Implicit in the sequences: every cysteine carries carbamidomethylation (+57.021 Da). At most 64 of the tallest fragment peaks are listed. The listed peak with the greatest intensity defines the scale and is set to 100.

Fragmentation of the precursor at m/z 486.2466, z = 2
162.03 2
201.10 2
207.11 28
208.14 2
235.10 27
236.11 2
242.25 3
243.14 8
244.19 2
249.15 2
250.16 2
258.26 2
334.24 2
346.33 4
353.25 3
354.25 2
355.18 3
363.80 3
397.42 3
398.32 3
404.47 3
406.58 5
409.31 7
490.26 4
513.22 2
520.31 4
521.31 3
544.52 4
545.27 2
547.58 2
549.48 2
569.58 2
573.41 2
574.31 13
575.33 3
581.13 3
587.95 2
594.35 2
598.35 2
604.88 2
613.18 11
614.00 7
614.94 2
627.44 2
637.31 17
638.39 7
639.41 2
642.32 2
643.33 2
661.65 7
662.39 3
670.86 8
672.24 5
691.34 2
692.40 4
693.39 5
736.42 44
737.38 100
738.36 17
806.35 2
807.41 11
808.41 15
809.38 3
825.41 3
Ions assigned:
* 346.33 = y3
* 574.31 = y5
* 737.38 = y6
* 808.41 = y7
* 235.10 = b2
* 513.22 = b4
* 825.41 = b7
* 807.41 = b7-H2O
* 207.11 = a2
* 575.33 = y5 13C
* 738.36 = y6 13C
* 809.38 = y7 13C
Potential peptides:
1. YAYDLAQK	secure, 99%
Elemental formula: C45H66N10O14 | Theoretical neutral mass: 970.4760 Da | Precursor error: +2.7 ppm | Intensity explained: 50% | Cleavages seen: 6 of 7 | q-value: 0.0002 | Protein: Isocitrate dehydrogenase (B9G79_12465, A0A1Z3NA21) | Protein positions: 152-159

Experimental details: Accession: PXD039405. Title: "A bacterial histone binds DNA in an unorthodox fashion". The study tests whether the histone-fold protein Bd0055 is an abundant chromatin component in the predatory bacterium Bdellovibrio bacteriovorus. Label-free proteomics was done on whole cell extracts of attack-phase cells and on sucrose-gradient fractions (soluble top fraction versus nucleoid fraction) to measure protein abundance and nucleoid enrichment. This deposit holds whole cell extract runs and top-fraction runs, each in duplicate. Conditions of this sample: organism: Bdellovibrio bacteriovorus; material: cells; extract: sucrose gradient top fraction (soluble cytosolic proteins); method: LTQ Orbitrap Velos, CID, 120 min stepped gradient. The digest was prepared with trypsin. MS2 fragmentation method: CID. Fragment masses are of low resolution, good to about 0.5 m/z.